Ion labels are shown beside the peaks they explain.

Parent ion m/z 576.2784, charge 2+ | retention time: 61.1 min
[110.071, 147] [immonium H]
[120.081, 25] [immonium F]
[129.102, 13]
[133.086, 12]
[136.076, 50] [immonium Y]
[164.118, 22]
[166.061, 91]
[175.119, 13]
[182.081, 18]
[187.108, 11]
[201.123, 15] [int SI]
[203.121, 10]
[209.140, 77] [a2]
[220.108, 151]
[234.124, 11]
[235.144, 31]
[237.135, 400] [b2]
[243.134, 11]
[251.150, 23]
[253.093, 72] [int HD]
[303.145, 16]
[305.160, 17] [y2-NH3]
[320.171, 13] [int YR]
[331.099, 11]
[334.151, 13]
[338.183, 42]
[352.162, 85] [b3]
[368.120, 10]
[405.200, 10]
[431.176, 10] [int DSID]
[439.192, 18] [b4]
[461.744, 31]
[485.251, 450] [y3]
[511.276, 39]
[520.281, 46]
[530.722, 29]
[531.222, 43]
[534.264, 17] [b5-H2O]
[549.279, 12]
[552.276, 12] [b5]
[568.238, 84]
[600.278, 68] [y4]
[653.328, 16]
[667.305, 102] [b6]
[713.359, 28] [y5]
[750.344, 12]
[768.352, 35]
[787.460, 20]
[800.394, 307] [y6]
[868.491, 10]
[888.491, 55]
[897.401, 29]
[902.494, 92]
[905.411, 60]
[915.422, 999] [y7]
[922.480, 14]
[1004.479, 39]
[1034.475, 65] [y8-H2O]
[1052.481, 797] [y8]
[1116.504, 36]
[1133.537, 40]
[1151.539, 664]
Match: VHDSIDYRF (0.99)
Mods: none | Formula: C52H74N14O16 | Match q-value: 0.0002 | Order not shown by the fragments: Y7-F9

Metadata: The sample was taken from Homo sapiens. Experimental condition: material: primary tumor tissue (colon); clinical group: colorectal adenocarcinoma; extract: HLA class I peptides (W6/32 immunoprecipitation). The peptides were not produced by a protease digestion step. Instrument | Orbitrap Ascend.